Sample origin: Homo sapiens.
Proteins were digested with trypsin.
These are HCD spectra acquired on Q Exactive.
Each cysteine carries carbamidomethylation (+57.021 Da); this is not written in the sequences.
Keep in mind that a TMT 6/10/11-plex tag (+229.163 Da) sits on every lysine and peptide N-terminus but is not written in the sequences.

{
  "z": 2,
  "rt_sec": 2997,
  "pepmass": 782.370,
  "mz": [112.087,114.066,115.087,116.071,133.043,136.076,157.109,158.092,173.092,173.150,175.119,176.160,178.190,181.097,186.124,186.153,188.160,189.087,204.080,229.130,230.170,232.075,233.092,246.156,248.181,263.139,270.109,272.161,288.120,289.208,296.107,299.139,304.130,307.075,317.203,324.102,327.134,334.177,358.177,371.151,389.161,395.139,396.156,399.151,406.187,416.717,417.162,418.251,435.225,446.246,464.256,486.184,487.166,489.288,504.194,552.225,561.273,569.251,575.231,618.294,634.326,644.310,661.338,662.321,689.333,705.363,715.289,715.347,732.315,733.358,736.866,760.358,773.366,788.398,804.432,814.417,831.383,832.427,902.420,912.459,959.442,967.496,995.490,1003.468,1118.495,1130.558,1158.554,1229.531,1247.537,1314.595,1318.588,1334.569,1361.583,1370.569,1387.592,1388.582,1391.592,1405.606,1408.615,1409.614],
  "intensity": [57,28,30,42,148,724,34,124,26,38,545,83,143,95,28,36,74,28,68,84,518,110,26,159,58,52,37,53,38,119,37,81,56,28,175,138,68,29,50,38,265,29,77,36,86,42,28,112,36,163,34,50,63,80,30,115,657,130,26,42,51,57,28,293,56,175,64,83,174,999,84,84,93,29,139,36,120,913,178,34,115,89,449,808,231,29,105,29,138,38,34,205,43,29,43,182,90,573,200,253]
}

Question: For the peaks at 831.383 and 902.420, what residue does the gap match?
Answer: The spacing of 71.037 matches alanine (A), whose residue mass is 71.037.

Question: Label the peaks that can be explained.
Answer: 175.12 (y1 +R), 246.16 (y2 +A), 406.19 (y3 +C), 569.25 (y4 +Y), 732.32 (y5 +Y), 831.38 (y6 +V), 902.42 (y7 +A), 1003.47 (y8 +T), 1118.50 (y9 +D), 1247.54 (y10 +E), 317.20 (b1 +S), 446.25 (b2 +E), 561.27 (b3 +D), 662.32 (b4 +T), 733.36 (b5 +A), 832.43 (b6 +V), 995.49 (b7 +Y), 1158.55 (b8 +Y), 1318.59 (b9 +C), 157.11 (y1-18), 158.09 (y1-17), 229.13 (y2-17), 389.16 (y3-17), 552.23 (y4-17), 715.29 (y5-17), 1229.53 (y10-18), 644.31 (b4-18), 715.35 (b5-18), 814.42 (b6-18), 289.21 (a1), 418.25 (a2), 634.33 (a4), 705.36 (a5), 804.43 (a6), 967.50 (a7), 1130.56 (a8), 773.37 (p-18(2+)), 173.09 (int(TA)), 204.08 (int(CA-28)), 232.08 (int(CA)), 263.14 (int(VY)), 270.11 (int(DTA-18)), 272.16 (int(TAV)), 288.12 (int(DTA)), 296.11 (int(YC-28)), 299.14 (int(YY-28)), 324.10 (int(YC)), 327.13 (int(YY)), 334.18 (int(AVY)), 395.14 (int(YCA)), 417.16 (int(EDTA)), 435.23 (int(TAVY)), 487.17 (int(YYC)), 112.09 (immonium R-17), 133.04 (immonium C(cam)), 136.08 (immonium Y), 230.17 (tag ion)

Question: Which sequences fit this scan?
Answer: SEDTAVYYCAR
ID confidence: near certain, 99%

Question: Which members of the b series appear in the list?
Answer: b1, b2, b3, b4, b5, b6, b7, b8 and b9.

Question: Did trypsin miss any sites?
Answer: It has none.

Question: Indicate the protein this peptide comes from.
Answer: Immunoglobulin heavy variable 1-69D (IGHV1-69D, A0A0B4J2H0), residues 107 to 117 (not unique: other genes encoding it, 4).

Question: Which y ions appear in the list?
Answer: y1, y2, y3, y4, y5, y6, y7, y8, y9 and y10.